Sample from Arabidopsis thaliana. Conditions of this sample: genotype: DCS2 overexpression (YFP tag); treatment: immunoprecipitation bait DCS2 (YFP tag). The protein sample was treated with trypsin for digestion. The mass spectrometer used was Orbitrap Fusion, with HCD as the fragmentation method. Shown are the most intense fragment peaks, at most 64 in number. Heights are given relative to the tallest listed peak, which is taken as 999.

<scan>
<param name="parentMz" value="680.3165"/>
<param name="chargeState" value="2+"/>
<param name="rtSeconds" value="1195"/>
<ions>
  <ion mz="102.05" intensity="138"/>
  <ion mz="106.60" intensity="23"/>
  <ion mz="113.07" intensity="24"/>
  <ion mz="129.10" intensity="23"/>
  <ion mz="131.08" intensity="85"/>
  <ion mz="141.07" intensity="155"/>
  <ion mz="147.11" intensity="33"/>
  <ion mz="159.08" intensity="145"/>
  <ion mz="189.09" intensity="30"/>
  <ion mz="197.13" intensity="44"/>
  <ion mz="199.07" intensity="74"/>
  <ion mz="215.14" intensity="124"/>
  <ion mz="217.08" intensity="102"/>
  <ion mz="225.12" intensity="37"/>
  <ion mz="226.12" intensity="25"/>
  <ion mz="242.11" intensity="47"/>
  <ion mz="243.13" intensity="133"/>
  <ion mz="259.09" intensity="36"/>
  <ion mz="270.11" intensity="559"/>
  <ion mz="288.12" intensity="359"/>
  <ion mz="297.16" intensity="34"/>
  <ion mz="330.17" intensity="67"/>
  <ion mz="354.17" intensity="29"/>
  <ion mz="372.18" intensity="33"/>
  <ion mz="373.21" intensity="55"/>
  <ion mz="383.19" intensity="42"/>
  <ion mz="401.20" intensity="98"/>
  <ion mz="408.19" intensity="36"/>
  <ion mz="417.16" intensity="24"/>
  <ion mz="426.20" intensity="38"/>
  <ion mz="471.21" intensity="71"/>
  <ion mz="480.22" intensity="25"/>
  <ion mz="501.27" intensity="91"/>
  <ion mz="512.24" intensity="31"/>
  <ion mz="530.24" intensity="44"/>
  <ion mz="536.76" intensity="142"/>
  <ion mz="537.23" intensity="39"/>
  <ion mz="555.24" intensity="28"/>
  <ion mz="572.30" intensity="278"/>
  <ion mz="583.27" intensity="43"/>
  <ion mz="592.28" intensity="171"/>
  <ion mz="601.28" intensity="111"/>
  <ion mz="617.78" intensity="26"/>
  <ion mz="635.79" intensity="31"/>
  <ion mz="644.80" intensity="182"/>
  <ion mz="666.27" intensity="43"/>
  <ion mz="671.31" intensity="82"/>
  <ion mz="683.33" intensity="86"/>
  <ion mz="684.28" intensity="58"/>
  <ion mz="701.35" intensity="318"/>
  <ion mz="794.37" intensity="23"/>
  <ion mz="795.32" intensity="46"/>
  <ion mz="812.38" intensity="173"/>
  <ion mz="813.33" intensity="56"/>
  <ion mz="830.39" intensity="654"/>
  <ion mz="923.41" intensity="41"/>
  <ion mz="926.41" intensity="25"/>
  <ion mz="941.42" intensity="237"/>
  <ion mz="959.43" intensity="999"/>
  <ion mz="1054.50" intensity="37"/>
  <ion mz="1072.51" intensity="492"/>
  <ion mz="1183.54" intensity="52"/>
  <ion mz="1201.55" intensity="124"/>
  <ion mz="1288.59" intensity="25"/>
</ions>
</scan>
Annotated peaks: 147.11: y1; 501.27: y4; 572.30: y5; 701.35: y6; 830.39: y7; 959.43: y8; 480.22: y8++; 1072.51: y9; 536.76: y9++; 1201.55: y10; 601.28: y10++; 1288.59: y11; 644.80: y11++; 159.08: b2; 288.12: b3; 401.20: b4; 530.24: b5; 129.10: y1-H2O; 683.33: y6-H2O; 812.38: y7-H2O; 941.42: y8-H2O; 471.21: y8-H2O++; 1054.50: y9-H2O; 1183.54: y10-H2O; 592.28: y10-H2O++; 635.79: y11-H2O++; 141.07: b2-H2O; 270.11: b3-H2O; 383.19: b4-H2O; 512.24: b5-H2O; 131.08: a2; 373.21: a4; 671.31: precursor-H2O++; 189.09: SE-CO internal; 199.07: SE-H2O internal; 215.14: EL-CO internal; 217.08: SE internal; 225.12: EL-H2O internal; 226.12: D[Dehydrated]K internal; 243.13: EL internal; 259.09: EE internal; 297.16: AD[Dehydrated]K internal; 330.17: SEL internal; 354.17: ELE-H2O internal; 372.18: ELE internal; 426.20: EAD[Dehydrated]K internal; 102.05: Imm-E
Peptide call: ASELEEEAD[Dehydrated]KEK 0.60 / ASELEEEADKE[Dehydrated]K 0.25
Precursor neutral mass: 1358.618 Da